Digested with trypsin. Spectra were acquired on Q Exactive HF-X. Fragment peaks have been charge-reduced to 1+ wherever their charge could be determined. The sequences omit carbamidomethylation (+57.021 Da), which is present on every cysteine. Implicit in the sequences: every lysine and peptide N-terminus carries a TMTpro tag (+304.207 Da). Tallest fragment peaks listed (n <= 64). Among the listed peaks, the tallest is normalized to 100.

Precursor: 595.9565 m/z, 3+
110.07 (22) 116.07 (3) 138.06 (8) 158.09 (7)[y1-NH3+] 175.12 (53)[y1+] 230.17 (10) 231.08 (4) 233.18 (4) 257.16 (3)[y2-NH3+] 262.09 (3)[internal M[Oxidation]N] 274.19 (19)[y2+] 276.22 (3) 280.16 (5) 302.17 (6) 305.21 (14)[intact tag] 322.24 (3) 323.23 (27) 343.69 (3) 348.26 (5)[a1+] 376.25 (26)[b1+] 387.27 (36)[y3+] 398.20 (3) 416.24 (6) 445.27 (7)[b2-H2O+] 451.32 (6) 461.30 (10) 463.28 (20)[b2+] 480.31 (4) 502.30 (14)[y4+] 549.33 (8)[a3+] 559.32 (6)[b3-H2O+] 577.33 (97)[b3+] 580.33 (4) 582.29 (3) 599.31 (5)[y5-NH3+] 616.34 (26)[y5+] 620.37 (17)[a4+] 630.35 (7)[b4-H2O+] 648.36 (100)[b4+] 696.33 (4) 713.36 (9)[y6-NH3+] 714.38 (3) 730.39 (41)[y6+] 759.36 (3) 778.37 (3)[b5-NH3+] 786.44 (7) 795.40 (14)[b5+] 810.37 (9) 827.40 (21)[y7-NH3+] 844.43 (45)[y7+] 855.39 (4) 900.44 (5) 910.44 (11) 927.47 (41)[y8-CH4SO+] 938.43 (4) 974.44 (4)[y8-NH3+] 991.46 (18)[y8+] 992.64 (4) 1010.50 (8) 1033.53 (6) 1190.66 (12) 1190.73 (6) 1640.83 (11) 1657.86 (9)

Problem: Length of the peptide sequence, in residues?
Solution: Its length is 13 residues.

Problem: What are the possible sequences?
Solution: ASNAM[Oxidation]M[Oxidation]NNNDLVR
Assignment confidence: secure
Also possible: none

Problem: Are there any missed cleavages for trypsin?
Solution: Missed sites: 0.

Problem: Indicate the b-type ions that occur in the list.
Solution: b1, b2, b3, b4 and b5.

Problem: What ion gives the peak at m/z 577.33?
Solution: The annotation at m/z 577.33 is b3+, which stands for the first 3 residues (ASN), charge 1+.

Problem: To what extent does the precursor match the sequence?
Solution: Theory gives m/z 595.9563; the error is then +0.4 ppm.